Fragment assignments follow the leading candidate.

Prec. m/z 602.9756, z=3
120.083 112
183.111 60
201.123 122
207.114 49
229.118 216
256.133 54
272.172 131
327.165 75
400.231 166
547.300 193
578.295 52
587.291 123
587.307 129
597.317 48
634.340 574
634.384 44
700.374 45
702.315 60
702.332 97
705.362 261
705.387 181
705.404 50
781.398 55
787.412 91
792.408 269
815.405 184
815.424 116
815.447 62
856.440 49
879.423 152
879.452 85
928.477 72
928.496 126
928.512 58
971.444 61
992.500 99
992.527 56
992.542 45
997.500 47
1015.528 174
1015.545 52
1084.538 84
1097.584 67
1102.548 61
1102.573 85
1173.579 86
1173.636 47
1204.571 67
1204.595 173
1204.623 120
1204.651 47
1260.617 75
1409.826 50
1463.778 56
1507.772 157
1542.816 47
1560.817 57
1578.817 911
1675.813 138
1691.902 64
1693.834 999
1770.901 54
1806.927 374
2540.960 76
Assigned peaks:
| m/z | ion |
|---|---|
| 272.17 | y(2) +RP |
| 400.23 | y(3) +Q |
| 547.30 | y(4) +F |
| 634.34 | y(5) +S |
| 705.36 | y(6) +A |
| 792.41 | y(7) +S |
| 879.42 | y(8) +S |
| 992.53 | y(9) +L |
| 1204.60 | y(11) +PD |
| 1507.77 | y(13) +FR |
| 1578.82 | y(14) +A |
| 1693.83 | y(15) +D |
| 229.12 | b(2) +ID |
| 700.37 | b(6) |
| 815.41 | b(7) +D |
| 928.50 | b(8) +L |
| 1015.53 | b(9) +S |
| 1102.55 | b(10) +S |
| 1173.58 | b(11) +A |
| 587.29 | b(11)^2 |
| 1260.62 | b(12) +S |
| 1560.82 | y(14)-H2O |
| 781.40 | y(14)-NH3^2 |
| 1675.81 | y(15)-H2O |
| 997.50 | b(9)-H2O |
| 1084.54 | b(10)-H2O |
| 578.30 | b(11)-H2O^2 |
| 201.12 | a(2) |
| 787.41 | a(7) |
| 1806.93 | parent |
| 120.08 | immonium F |
Candidate: IDAFRPDLSSASFQRP
P(correct): 0.99
Not ruled out: none
Mods: none
Calculated mass: 1805.9060 Da
Matched intensity: 73%
Backbone bonds with an ion: 13 of 15
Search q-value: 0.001
Protein match: TNF receptor-associated factor 1 (TRAF1, Q13077)
Protein positions: 359-374
Order not fixed by the main ion series: F4-R5, R15-P16

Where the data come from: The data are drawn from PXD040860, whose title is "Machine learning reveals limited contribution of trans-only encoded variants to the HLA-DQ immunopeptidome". Source organism: Homo sapiens. Experimental condition: run type: fraction series; strain: IHW09090; material: HLA-homozygous B lymphoblastoid cells; medium: RPMI with 15% fetal bovine serum and sodium pyruvate; extract: HLA-DQ-bound peptides (SPVL3 antibody affinity eluate); fraction: RP-HPLC fraction 21. Protease treatment was omitted before the peptides were measured. Which instrument? TripleTOF 5600.